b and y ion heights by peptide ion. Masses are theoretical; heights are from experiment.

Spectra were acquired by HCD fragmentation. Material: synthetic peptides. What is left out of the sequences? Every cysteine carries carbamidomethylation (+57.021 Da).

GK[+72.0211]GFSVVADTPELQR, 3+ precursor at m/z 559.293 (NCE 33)
175.1190;43 <y_1>
258.1448;18 <b_2>
303.1775;11 <y_2>
315.1663;13 <b_3>
321.6821;42 <y_5(2+)>
372.2060;3 <y_6(2+)>
416.2616;29 <y_3>
462.2347;3 <b_4>
467.2375;5 <b_9(2+)>
545.3042;17 <y_4>
549.2667;5 <b_5>
642.3569;100 <y_5>
648.3351;41 <b_6>
743.4046;33 <y_6>
747.4036;12 <b_7>
858.4316;38 <y_7>
929.4687;38 <y_8>
933.4677;3 <b_9>
1028.5371;7 <y_9>

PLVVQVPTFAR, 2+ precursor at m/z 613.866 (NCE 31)
175.1190;22 <y_1>
211.1441;100 <b_2>
246.1561;2 <y_2>
296.1661;6 <y_5(2+)>
310.2125;56 <b_3>
393.2245;1 <y_3>
409.2809;13 <b_4>
537.3395;7 <b_5>
591.3250;33 <y_5>
636.4079;4 <b_6>
690.3933;20 <y_6>
818.4519;50 <y_7>
917.5203;64 <y_8>
1016.5887;39 <y_9>
1129.6729;4 <y_10>

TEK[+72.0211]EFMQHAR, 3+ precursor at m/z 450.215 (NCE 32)
175.1190;59 <y_1>
192.1111;16 <y_3(2+)>
231.0975;52 <b_2>
246.1561;48 <y_2>
256.1404;8 <y_4(2+)>
280.6317;1 <b_4(2+)>
321.6606;24 <y_5(2+)>
354.1660;3 <b_5(2+)>
383.2150;100 <y_3>
395.1949;61 <y_6(2+)>
431.2137;16 <b_3>
459.7162;24 <y_7(2+)>
483.7155;1 <b_7(2+)>
511.2736;94 <y_4>
559.7742;97 <y_8(2+)>
624.2955;27 <y_9(2+)>
642.3140;56 <y_5>
707.3246;5 <b_5>
789.3824;81 <y_6>
838.3651;1 <b_6>
918.4250;47 <y_7>
1118.5411;1 <y_8>

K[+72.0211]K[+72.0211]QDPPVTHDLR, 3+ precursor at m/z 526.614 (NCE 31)
175.1190;99 <y_1>
201.1234;9 <b_2(2+)>
265.1526;1 <b_3(2+)>
270.6481;13 <y_4(2+)>
288.2030;77 <y_2>
321.1719;12 <y_5(2+)>
322.6661;5 <b_4(2+)>
370.7061;3 <y_6(2+)>
371.1925;22 <b_5(2+)>
401.2395;30 <b_2>
403.2299;6 <y_3>
419.2325;43 <y_7(2+)>
467.7589;100 <y_8(2+)>
469.2531;6 <b_7(2+)>
525.2723;4 <y_9(2+)>
529.2980;11 <b_3>
540.2889;10 <y_4>
589.3016;7 <y_10(2+)>
641.3365;41 <y_5>
644.3250;39 <b_4>
645.8199;2 <b_10(2+)>
740.4050;12 <y_6>
741.3777;13 <b_5>
837.4577;20 <y_7>
934.5105;11 <y_8>
937.4989;1 <b_7>
1038.5466;1 <b_8>

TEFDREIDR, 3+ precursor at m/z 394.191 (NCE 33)
175.1190;80 <y_1>
231.0975;12 <b_2>
290.1459;11 <y_2>
344.6905;47 <y_5(2+)>
402.2039;17 <y_6(2+)>
403.2299;15 <y_3>
446.2140;1 <b_7(2+)>
475.7382;100 <y_7(2+)>
532.2725;21 <y_4>
540.2595;39 <y_8(2+)>
649.2940;2 <b_5>

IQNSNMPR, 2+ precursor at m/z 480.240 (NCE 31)
175.1190;11 <y_1>
242.1499;32 <b_2>
272.1717;24 <y_2>
302.6472;1 <y_5(2+)>
356.1928;2 <b_3>
403.2122;7 <y_3>
423.6980;3 <y_7(2+)>
443.2249;1 <b_4>
517.2551;10 <y_4>
557.2678;1 <b_5>
604.2872;20 <y_5>
688.3083;1 <b_6>
718.3301;100 <y_6>
846.3887;21 <y_7>

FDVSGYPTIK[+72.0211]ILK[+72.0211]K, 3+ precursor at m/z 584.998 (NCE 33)
147.1128;29 <y_1>
263.1026;64 <b_2>
347.2289;74 <y_2>
362.1711;11 <b_3>
387.2602;19 <y_5(2+)>
443.8022;14 <y_6(2+)>
449.2031;5 <b_4>
460.3130;70 <y_3>
506.2245;13 <b_5>
542.8525;40 <y_8(2+)>
573.3970;65 <y_4>
669.2878;24 <b_6>
773.5131;100 <y_5>
867.3883;8 <b_8>
886.5972;35 <y_6>
987.6448;24 <y_7>
1084.6976;31 <y_8>

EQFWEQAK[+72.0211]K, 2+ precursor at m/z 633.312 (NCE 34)
147.1128;36 <y_1>
258.1085;69 <b_2>
347.2289;63 <y_2>
405.1768;10 <b_3>
418.2660;54 <y_3>
431.2269;3 <y_6(2+)>
546.3246;47 <y_4>
591.2562;7 <b_4>
675.3672;100 <y_5>
861.4465;93 <y_6>
1008.5149;89 <y_7>

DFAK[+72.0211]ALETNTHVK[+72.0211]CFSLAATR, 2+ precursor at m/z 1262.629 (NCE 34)
175.1190;66 <y_1>
263.1026;73 <b_2>
276.1666;20 <y_2>
334.1397;49 <b_3>
347.2037;28 <y_3>
418.2408;25 <y_4>
534.2559;93 <b_4>
605.2930;46 <b_5>
618.3569;33 <y_6>
765.4254;26 <y_7>
953.9538;100 <b_15(2+)>

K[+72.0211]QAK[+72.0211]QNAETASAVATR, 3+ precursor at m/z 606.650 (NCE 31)
174.1055;1 <y_3(2+)>
175.1190;100 <y_1>
276.1666;11 <y_2>
300.6712;5 <b_4(2+)>
329.1819;24 <b_2>
347.2037;28 <y_3>
400.2191;8 <b_3>
421.7220;7 <b_6(2+)>
446.2722;8 <y_4>
457.2405;29 <b_7(2+)>
517.3093;11 <y_5>
572.2856;3 <b_9(2+)>
600.3351;19 <b_4>
604.3413;19 <y_6>
607.8042;36 <b_10(2+)>
675.3784;16 <y_7>
736.3730;3 <b_13(2+)>
776.4261;10 <y_8>
842.4366;6 <b_6>
905.4687;13 <y_9>
976.5058;8 <y_10>
1042.5164;3 <b_8>
1090.5487;1 <y_11>

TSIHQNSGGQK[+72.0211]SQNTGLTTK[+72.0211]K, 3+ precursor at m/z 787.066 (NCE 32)
147.1128;31 <y_1>
189.0870;9 <b_2>
302.1711;6 <b_3>
347.2289;47 <y_2>
439.2299;13 <b_4>
441.7068;14 <b_9(2+)>
448.2766;28 <y_3>
549.3243;100 <y_4>
567.2885;36 <b_5>
605.7942;20 <b_11(2+)>
649.3102;3 <b_12(2+)>
662.4083;4 <y_5>
675.3672;27 <y_11(2+)>
681.3315;48 <b_6>
719.4298;35 <y_6>
768.3635;15 <b_7>
820.4775;41 <y_7>
820.8848;6 <b_15(2+)>
825.3849;3 <b_8>
882.4064;34 <b_9>
934.5204;33 <y_8>
1010.4650;27 <b_10>
1062.5790;14 <y_9>
1149.6110;25 <y_10>
1210.5811;16 <b_11>
1297.6132;9 <b_12>